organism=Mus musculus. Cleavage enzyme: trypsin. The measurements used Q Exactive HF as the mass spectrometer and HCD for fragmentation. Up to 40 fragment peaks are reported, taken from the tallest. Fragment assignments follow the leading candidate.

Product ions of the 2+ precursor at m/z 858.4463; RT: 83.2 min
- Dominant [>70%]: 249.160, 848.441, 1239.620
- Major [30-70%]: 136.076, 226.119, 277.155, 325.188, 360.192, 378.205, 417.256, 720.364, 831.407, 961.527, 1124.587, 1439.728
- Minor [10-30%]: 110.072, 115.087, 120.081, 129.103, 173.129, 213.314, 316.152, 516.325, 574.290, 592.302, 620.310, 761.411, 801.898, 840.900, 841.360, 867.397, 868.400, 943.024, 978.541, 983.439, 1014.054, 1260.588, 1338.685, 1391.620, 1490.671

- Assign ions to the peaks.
  y4 (417.256), y5 (516.325), y7 (761.411), y8 (848.441), y9 (961.527), y10 (1124.587), y11 (1239.620), y11++ (620.310), y12 (1338.685), y13 (1439.728), y13++ (720.364), y14++ (801.898), b2 (277.155), b3 (378.205), b5 (592.302), y1-H2O (129.103), y8-NH3 (831.407), b3-H2O (360.192), b5-H2O (574.290), a2 (249.160), int. TVD (316.152), imm. Y (136.076)

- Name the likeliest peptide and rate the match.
  LYTVDYLSNMVGGRK [99%]

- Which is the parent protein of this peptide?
  Bleomycin hydrolase (Blmh, Q8R016), residues 283 to 297.

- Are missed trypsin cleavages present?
  Missed cleavage count: 1; located after R14.